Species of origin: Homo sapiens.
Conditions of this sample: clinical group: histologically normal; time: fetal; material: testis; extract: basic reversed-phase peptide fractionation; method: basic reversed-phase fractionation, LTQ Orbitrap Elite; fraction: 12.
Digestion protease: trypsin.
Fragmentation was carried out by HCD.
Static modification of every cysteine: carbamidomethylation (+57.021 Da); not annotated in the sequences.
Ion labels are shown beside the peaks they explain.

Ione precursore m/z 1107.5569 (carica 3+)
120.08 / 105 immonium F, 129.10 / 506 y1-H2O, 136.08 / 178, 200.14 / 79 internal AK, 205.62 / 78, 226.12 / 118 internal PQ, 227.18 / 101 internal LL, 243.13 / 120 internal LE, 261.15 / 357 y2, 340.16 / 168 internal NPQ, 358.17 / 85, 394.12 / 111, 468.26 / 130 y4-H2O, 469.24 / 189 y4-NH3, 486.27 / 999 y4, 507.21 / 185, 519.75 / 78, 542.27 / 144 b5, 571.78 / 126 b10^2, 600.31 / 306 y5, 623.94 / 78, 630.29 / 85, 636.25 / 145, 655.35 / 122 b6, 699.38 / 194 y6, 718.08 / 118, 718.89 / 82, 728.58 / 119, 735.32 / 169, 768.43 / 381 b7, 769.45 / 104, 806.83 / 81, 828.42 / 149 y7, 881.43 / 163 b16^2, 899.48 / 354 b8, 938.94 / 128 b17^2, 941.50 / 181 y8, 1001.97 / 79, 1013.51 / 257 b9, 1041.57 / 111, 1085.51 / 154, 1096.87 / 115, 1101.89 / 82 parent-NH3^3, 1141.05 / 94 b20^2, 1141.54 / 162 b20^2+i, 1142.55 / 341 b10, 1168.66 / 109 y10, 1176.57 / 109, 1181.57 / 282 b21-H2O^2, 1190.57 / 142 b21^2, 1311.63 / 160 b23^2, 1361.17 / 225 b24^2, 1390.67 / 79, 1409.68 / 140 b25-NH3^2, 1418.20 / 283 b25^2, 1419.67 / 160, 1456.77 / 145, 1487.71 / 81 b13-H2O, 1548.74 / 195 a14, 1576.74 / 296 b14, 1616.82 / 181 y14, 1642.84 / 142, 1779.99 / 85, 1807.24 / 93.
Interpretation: RGEAQLLMNEFESAKGDFEKVLEVNPQNK (99%)
PTMs: none
Molecular formula: C144H230N40O48S
Mass error: -0.5 ppm
Bond coverage: 18 of 28
Protein match: Peptidyl-prolyl cis-trans isomerase FKBP5 (FKBP5, Q13451)
Protein's organism: Homo sapiens
Observed mass: 3319.649 Da